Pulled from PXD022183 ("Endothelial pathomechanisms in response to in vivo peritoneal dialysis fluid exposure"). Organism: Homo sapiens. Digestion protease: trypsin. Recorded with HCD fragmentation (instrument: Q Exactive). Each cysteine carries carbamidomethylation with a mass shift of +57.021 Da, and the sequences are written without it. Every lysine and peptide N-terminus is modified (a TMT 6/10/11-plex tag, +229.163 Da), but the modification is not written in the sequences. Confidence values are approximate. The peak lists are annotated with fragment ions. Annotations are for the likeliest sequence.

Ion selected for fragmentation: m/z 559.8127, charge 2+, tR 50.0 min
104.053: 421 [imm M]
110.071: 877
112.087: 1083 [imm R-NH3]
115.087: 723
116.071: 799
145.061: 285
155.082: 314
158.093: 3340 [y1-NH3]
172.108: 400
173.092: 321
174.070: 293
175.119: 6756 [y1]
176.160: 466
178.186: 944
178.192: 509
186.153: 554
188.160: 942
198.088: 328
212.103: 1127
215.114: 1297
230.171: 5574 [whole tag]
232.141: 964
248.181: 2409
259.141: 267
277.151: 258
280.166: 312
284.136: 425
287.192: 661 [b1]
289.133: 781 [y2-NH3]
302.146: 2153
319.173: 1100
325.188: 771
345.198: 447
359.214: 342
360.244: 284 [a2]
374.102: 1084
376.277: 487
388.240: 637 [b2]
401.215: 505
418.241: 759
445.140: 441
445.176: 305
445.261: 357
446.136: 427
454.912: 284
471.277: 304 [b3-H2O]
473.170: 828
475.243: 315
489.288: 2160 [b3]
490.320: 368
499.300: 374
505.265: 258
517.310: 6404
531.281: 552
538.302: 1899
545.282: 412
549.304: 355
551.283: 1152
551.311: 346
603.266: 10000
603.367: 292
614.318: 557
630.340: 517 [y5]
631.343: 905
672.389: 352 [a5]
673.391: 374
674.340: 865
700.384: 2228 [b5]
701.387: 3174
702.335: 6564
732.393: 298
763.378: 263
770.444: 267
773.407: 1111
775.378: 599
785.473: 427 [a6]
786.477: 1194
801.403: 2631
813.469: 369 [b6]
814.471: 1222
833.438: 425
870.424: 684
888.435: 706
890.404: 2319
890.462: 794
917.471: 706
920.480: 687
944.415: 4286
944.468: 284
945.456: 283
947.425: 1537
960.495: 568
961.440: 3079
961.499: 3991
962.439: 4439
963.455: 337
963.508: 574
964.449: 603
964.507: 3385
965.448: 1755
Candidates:
  GTTPNLMR | firm
Modifications: only the fixed ones; Chemical formula: C44[13C]4H84N13[15N]O14S; Monoisotopic mass: 1117.6117 Da; Bonds covered: 6 of 7; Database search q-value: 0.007; Organism: Homo sapiens